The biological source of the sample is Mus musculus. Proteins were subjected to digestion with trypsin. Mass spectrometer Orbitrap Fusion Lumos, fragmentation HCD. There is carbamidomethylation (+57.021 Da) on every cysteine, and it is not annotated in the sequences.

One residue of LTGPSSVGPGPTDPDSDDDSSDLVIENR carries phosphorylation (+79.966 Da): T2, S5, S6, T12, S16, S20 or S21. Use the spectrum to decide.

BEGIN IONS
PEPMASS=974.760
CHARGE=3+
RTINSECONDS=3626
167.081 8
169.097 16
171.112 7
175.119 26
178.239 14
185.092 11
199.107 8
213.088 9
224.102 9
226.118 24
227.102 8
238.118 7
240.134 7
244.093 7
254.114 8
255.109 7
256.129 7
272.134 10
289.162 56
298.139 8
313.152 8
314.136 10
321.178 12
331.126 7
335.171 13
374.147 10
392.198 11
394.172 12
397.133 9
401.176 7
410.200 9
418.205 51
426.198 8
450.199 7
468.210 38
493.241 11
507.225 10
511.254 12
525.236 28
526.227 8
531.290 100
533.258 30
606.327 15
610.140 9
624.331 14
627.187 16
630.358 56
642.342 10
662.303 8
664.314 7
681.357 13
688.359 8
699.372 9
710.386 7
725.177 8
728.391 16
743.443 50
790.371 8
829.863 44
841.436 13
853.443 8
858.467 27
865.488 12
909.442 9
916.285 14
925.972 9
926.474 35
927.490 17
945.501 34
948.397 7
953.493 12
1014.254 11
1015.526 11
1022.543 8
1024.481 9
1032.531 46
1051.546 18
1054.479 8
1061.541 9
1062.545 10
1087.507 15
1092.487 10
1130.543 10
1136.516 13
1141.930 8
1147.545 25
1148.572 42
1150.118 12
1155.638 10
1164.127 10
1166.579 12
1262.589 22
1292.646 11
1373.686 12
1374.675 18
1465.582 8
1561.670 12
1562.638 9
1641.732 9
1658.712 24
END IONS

The assignment to S16 agrees with b12 at 1051.546 and b13 at 1166.579, while the assignment to T12 does not. When tested against y9 at 1032.531 and y11 at 1262.589, the placement at S16 holds and the placement at S20 does not. Ion(s) y8 at 945.501, y9 at 1032.531 and y11 at 1262.589: match for S16, no match for S21. site: S16 | peptide: LTGPSSVGPGPTDPDS[Phospho]DDDSSDLVIENR.

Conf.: 0.99
Matched peaks:
167.081: int. PS-18
171.112: int. PT-28
175.119: y1
185.092: int. PS
199.107: int. PT
213.088: int. DP
238.118: int. TGP-18
244.093: int. EN
256.129: int. TGP
272.134: y2-17
289.162: y2
314.136: int. PTD
401.176: y3-17
418.205: y3
468.210: int. PGPTD
531.290: y4
610.140: int. PDS[Phospho]DD
624.331: b7-18
630.358: y5
642.342: b7
681.357: b8-18
699.372: b8
743.443: y6
829.863: y15-98(2+)
841.436: y7-17
853.443: b10
858.467: y7
927.490: y8-18
945.501: y8
1032.531: y9
1051.546: b12
1130.543: y10-17
1148.572: b13-18
1166.579: b13
1262.589: y11
1561.670: y14-98
1658.712: y15-98